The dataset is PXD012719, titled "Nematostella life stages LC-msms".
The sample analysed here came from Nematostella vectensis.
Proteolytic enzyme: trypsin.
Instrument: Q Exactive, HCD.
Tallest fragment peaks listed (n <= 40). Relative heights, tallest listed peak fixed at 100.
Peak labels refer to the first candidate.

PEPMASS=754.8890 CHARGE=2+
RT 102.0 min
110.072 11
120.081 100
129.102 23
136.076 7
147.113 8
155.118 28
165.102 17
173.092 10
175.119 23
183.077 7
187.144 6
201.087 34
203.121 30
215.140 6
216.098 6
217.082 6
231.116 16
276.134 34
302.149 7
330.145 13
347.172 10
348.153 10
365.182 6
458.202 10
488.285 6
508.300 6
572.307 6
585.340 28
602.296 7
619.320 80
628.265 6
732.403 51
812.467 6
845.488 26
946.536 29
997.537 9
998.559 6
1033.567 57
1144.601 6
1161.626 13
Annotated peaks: 120.08: imm F, 619.32: y5, 1033.57: y9, 732.40: y6, 276.13: internal FQ, 201.09: b2, 946.54: y8, 845.49: y7, 175.12: y1, 330.15: b3-H2O, 1161.63: y10, 173.09: a2, 347.17: internal AFQ, 458.20: b4-H2O, 348.15: b3, 183.08: b2-H2O, 602.30: y5-NH3, 215.14: internal TI, 216.10: internal QS, 1144.60: y10-NH3, 572.31: y10-H2O^2, 187.14: internal TI-CO
Proposed peptide: EAFQSTILPAFER
Probability: 0.99
Other candidates: none
Explained intensity: 71%
Bonds covered: 8 of 12
Measured neutral mass: 1507.763 Da
Order taken from the database: E1-A2, P9-E12